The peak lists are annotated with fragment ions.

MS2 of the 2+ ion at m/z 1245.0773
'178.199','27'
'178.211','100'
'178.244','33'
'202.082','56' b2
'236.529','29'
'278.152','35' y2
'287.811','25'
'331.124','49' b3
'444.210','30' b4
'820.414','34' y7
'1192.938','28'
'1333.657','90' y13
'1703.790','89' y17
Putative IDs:
  NSELLDNPSGEGVGDNASLINDMK [90%]
Modifications: none; Molecular formula: C101H165N29O42S; Theoretical neutral mass: 2488.1388 Da; Precursor error: +0.5 ppm; Matched intensity: 61%; Backbone bonds with an ion: 7 of 23; Protein: Arginyl-tRNA--protein transferase 1 (LOC113492486, A0A7E5VBU5); Residues: 150-173; Protein's organism: Trichoplusia ni; Precursor neutral mass: 2488.140 Da; Order taken from the database: N1-S2, L5-N7, P8-E11, G12-A17, S18-D22, M23-K24

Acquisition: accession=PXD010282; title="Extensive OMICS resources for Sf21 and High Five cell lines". The study's record names Spodoptera frugiperda and Trichoplusia ni. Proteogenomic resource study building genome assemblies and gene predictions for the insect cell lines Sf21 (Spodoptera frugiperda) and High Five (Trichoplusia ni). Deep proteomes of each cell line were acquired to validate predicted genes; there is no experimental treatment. Sample details: strain: High Five; material: cells; extract: tryptic peptides, high pH reversed-phase prefractionated; method: MaxQuant Andromeda peak list, HCD FTMS. Enzymatic digestion was performed using trypsin. Multiply charged fragments may be listed at their singly charged m/z, since the data were charge-deconvoluted.